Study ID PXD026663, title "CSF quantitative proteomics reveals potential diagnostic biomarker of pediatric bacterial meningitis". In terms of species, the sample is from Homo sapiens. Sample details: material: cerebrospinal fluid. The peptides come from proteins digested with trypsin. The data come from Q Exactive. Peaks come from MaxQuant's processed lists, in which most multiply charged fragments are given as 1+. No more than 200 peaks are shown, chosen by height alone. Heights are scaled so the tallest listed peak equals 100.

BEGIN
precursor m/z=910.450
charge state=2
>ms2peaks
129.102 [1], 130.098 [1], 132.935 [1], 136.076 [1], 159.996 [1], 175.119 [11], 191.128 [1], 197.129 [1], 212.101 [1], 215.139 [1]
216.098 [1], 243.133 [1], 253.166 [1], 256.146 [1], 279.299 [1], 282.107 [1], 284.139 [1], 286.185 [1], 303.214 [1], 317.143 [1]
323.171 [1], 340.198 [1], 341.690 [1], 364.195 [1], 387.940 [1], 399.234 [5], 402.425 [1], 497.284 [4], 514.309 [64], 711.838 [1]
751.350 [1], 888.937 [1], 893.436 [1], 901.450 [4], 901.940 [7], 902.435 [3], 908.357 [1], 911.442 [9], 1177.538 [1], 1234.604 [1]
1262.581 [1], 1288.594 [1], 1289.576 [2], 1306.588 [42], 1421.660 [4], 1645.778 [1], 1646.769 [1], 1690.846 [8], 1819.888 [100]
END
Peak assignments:
175.12: y1 +R
303.21: y2 +K
514.31: y4 +PN
1421.66: y11
1690.85: y13 +LR
243.13: b2 +EL
399.23: b3 +R
1306.59: b10
1645.78: b13 +PNK
286.19: y2-17
497.28: y4-17
215.14: a2
901.45: p-18^2+
901.94: p-17^2+
1819.89: p
212.10: internal PN
256.15: internal PW-28
284.14: internal PW
340.20: internal PNK
902.44: p-17^2+ isotope
1646.77: b13 isotope
Suggested sequence: ELRPWC(+57.02)FTTDPNKR [0.90]
Formula: C80H122N24O23S | Matched intensity: 91% | From protein: Plasminogen (PLG, P00747) | Position in protein: 240-253 | Organism: Homo sapiens